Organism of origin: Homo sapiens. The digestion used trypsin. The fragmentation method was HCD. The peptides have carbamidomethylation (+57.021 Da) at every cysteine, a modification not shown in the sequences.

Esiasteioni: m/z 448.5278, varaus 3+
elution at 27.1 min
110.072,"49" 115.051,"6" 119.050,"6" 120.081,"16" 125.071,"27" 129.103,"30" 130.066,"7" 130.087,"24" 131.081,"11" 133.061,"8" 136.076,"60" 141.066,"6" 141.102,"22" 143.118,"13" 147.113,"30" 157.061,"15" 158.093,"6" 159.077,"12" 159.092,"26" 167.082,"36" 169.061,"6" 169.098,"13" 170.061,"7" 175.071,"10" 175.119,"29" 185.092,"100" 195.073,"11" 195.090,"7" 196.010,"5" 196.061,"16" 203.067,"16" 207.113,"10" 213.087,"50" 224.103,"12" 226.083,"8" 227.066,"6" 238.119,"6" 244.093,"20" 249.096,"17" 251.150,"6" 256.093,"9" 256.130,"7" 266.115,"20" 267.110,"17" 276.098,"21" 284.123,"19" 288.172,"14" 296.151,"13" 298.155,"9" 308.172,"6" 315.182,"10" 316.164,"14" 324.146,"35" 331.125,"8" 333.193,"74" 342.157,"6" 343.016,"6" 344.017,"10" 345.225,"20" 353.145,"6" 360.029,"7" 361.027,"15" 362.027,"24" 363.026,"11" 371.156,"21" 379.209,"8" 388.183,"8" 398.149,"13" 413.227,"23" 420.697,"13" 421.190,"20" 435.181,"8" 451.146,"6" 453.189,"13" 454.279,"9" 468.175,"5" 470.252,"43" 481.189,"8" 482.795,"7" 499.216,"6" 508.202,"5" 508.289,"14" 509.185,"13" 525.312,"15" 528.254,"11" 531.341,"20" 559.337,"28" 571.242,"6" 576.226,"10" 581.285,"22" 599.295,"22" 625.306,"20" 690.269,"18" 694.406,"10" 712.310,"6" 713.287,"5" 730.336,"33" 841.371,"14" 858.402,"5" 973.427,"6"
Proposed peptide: DPASDQMQ[Deamidated]HWK
P(correct): 98%
Not ruled out: none close
PTMs: deamidation on Q8; Formula: C57H82N16O20S; Source protein: Catalase (CAT, P04040); Organism: Homo sapiens; Stretches of unproven order: D1-P2
Ion assignments: 147.11 = y1 +K, 333.19 = y2 +W, 470.25 = y3 +H, 599.30 = y4 +Q[Deamidated], 730.34 = y5 +M, 858.40 = y6 +Q, 973.43 = y7 +D, 213.09 = b2 +DP, 284.12 = b3 +A, 371.16 = b4 +S, 129.10 = y1-H2O, 130.09 = y1-NH3, 315.18 = y2-H2O, 316.16 = y2-NH3, 581.29 = y4-H2O, 841.37 = y6-NH3, 421.19 = y6-NH3²⁺, 266.12 = b3-H2O, 353.15 = b4-H2O, 468.18 = b5-H2O, 185.09 = a2, 256.13 = a3, 331.13 = internal SDQ, 398.15 = internal MQ[Deamidated]H, 453.19 = internal Q[Deamidated]HW, 499.22 = internal PASDQ, 110.07 = H immonium, 159.09 = W immonium